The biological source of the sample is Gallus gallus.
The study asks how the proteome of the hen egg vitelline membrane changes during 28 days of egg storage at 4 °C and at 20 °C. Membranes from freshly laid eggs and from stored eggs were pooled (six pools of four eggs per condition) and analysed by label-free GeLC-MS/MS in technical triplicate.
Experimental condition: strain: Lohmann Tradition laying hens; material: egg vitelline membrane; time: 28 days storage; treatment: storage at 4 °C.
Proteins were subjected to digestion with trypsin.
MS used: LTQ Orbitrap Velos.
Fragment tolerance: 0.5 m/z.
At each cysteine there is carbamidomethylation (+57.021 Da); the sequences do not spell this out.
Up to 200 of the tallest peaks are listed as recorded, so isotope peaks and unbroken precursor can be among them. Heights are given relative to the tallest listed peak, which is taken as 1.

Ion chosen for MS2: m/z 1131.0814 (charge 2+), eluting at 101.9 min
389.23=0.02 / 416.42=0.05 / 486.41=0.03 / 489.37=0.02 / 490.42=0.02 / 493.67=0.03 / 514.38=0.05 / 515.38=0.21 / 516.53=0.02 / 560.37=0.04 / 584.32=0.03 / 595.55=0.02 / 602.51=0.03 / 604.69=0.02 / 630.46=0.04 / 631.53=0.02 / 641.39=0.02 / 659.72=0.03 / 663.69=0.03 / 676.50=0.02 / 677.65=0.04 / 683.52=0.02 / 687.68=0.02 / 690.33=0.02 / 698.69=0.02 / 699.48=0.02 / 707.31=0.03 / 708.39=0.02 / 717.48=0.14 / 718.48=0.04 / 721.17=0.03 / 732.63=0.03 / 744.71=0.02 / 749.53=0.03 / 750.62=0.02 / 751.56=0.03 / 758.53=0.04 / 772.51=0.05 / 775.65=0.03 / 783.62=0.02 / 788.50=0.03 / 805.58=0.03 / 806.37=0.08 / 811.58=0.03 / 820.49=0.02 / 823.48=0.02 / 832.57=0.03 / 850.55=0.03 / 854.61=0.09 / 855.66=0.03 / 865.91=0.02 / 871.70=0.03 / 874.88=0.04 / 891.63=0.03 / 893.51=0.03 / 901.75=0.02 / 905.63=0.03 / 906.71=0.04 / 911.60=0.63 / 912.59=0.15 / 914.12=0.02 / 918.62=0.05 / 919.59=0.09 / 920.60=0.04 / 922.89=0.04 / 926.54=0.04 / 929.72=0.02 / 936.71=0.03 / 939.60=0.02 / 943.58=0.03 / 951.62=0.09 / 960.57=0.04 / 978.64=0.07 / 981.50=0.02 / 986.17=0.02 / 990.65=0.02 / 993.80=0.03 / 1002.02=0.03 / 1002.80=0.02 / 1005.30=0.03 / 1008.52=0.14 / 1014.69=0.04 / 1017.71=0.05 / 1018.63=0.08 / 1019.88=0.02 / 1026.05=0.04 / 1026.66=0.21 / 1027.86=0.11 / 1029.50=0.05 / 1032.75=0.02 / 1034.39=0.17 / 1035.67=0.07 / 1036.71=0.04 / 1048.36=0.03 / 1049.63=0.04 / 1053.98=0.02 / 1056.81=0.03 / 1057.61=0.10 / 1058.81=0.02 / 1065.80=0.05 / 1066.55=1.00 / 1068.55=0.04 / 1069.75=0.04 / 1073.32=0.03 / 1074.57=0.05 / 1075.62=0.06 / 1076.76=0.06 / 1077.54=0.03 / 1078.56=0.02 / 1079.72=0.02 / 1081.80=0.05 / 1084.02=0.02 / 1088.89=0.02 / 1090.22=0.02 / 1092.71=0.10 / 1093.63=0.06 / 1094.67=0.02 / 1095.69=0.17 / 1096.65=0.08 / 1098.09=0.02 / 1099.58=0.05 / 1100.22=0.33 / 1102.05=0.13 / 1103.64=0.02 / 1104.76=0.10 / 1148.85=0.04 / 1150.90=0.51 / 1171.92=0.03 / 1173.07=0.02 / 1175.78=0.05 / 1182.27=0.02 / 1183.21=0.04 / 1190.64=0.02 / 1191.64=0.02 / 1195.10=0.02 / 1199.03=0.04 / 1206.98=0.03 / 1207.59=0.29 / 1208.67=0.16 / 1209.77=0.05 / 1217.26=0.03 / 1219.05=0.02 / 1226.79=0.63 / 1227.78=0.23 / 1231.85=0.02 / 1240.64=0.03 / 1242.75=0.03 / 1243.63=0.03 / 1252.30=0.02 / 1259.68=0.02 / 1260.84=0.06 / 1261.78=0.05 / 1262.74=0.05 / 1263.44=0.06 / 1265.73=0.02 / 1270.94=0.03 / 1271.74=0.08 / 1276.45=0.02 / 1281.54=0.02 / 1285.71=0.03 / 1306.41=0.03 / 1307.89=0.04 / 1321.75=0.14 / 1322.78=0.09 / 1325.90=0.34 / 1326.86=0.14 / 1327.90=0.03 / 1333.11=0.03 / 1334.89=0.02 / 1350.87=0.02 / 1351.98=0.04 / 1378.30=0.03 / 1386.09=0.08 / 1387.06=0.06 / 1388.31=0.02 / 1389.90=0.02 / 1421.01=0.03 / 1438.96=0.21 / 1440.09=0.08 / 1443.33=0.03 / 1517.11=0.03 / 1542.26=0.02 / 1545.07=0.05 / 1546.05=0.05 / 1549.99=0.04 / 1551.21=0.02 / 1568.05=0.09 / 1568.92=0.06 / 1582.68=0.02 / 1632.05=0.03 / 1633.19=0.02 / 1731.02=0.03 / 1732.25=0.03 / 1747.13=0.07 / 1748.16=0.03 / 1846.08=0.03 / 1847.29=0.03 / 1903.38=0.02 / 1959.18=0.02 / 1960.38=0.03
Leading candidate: VFLGNYELVLSDGHSDVIQR
Conf.: 0.99
Also possible: none in contention
Modified residues: none
Molecular formula: C101H157N27O32
Theoretical neutral mass: 2260.1488 Da
Explained intensity: 37%
Cleavages seen: 15 of 19
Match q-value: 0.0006
Protein: VWFD domain-containing protein (MUC5ACL, A0A8V0ZTK4)
Location: 916-935
Precursor neutral mass: 2260.148 Da
Order taken from the database: V1-L3, G4-N5, Q19-R20
What each peak is:
* 416.42 = y3
* 514.38 = b5-NH3
* 515.38 = y4
* 516.53 = y4 M+1
* 630.46 = y5
* 631.53 = y5 M+1
* 676.50 = b6-H2O
* 699.48 = y6-H2O
* 717.48 = y6
* 718.48 = y6 M+1
* 805.58 = b7-H2O
* 823.48 = b7
* 854.61 = y7
* 855.66 = y7 M+1
* 911.60 = y8
* 912.59 = y8 M+1
* 918.62 = b8-H2O
* 919.59 = b8-NH3
* 920.60 = b8-NH3 M+1
* 936.71 = b8
* 951.62 = y17++
* 1017.71 = b9-H2O
* 1018.63 = b9-NH3
* 1026.66 = y9
* 1027.86 = y9 M+1
* 1035.67 = b9
* 1036.71 = b9 M+1
* 1095.69 = y10-H2O
* 1148.85 = b10
* 1226.79 = y11
* 1227.78 = y11 M+1
* 1325.90 = y12
* 1326.86 = y12 M+1
* 1350.87 = b12
* 1389.90 = b13-H2O
* 1438.96 = y13
* 1440.09 = y13 M+1
* 1549.99 = y14-H2O
* 1568.05 = y14
* 1568.92 = y14 M+1
* 1632.05 = b15
* 1633.19 = b15 M+1
* 1731.02 = y15
* 1846.08 = b17
* 1959.18 = b18
* 1960.38 = b18 M+1